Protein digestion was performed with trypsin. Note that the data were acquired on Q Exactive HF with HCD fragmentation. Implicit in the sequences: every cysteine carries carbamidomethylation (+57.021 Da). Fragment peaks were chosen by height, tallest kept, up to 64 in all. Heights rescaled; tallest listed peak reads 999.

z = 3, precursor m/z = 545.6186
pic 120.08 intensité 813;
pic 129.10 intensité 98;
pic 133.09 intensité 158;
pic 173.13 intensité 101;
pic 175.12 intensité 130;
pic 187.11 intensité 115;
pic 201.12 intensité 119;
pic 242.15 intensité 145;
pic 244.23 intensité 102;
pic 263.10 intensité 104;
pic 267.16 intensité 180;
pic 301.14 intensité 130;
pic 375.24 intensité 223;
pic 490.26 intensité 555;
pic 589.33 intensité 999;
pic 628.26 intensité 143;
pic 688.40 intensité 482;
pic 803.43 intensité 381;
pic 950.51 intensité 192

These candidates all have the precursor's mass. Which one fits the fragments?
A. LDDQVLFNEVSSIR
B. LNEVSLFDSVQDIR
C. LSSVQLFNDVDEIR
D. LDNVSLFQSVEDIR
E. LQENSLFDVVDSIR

Option E.

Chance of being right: 99%
Peak assignments: 120.08 F immonium, 173.13 int(SL-CO), 175.12 y1, 201.12 int(SL), 242.15 b2, 263.10 int(FD), 375.24 y3, 490.26 y4, 589.33 y5, 688.40 y6, 803.43 y7